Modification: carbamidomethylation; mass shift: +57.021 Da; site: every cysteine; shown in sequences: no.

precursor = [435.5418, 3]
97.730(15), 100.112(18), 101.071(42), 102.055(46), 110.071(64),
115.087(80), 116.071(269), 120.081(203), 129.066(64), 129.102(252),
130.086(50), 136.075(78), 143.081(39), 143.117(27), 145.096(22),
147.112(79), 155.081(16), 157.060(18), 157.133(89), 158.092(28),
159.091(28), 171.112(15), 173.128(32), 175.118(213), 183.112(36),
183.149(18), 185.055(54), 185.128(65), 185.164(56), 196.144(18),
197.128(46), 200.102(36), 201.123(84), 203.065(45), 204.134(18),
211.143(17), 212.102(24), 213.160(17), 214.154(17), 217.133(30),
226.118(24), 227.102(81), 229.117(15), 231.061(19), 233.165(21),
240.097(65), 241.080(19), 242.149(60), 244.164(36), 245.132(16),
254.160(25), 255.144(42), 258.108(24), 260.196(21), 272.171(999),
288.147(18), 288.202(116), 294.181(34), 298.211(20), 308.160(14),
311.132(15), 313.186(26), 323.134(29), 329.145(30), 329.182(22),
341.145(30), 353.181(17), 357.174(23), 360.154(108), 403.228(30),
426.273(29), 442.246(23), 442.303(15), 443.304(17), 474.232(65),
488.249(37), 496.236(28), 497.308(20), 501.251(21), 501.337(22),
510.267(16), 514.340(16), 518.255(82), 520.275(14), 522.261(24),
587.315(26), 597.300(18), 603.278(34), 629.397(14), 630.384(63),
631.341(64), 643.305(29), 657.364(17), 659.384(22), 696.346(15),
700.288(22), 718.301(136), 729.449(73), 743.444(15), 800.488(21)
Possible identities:
- DDKPFDLSDPR 99%
Mods: none
Precursor error: -0.7 ppm
Bonds covered: 6 of 10
Species: Mus musculus
Precursor neutral mass: 1303.604 Da
Peak labels: 120.081 -> immonium F, 158.092 -> y1-NH3, 175.118 -> y1, 203.065 -> a2, 231.061 -> b2, 254.160 -> y2-H2O, 255.144 -> y2-NH3, 272.171 -> y2, 341.145 -> b3-H2O, 360.154 -> internal-PFD, 474.232 -> y4, 488.249 -> internal-DKPF, 587.315 -> y5, 603.278 -> b5, 700.288 -> b6-H2O, 718.301 -> b6

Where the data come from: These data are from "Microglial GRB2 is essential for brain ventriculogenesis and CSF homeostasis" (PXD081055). The specimen is from Mus musculus. Recorded for this sample: material: whole brain; genotype: microglia-specific Grb2 knockout (Cx3cr1-Cre Grb2 fl/fl); health: hydrocephalus. Proteolytic enzyme: trypsin. Which instrument and fragmentation? Q Exactive Plus and HCD.